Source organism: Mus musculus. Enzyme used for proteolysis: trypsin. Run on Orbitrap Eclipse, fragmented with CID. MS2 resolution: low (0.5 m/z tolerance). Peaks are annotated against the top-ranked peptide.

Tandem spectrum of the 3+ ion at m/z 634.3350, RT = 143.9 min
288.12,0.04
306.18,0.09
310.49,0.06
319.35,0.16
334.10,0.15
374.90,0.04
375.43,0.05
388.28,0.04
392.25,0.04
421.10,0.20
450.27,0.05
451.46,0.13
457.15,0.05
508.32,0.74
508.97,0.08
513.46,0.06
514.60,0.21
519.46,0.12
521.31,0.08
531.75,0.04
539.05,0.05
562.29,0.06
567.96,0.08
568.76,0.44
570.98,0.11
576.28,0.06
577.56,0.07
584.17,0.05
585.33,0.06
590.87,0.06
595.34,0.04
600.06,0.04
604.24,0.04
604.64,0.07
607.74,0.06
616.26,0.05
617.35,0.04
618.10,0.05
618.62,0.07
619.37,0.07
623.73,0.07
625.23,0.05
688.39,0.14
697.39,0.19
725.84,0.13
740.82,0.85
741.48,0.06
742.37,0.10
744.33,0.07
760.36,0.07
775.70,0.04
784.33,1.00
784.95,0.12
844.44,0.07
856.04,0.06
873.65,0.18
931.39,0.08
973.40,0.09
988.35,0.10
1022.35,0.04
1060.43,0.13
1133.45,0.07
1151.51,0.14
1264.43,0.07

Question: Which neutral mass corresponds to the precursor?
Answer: A neutral mass of 1899.983 Da follows from (m/z − 1.00728) × 3.

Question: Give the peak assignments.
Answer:
- 451.46: y1 +K[TMTpro]
- 508.32: y2 +G
- 319.35: y3 2+ +E
- 740.82: y10 2+
- 784.33: y11 2+ +S
- 334.10: b3 +[Acetyl]-SGF
- 421.10: b4 +S
- 760.36: b7 +PEL
- 988.35: b9 +ID
- 1151.51: b10 +Y
- 576.28: b10 2+
- 697.39: b12 2+ +LE
- 725.84: b13 2+ +G
- 742.37: b7-H2O
- 1133.45: b10-H2O
- 688.39: b12-H2O 2+
- 306.18: a3

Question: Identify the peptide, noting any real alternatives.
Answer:
1. [Acetyl]-SGFSPELIDYLEGK[TMTpro]	0.99

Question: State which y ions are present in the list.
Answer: y1, y2, y3, y10 and y11.

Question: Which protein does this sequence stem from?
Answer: General transcription factor IIIC, polypeptide 3 (Gtf3c3, Q3TMP1), residues 2 to 15.

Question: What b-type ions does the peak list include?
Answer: b3, b4, b7, b9, b10, b12 and b13.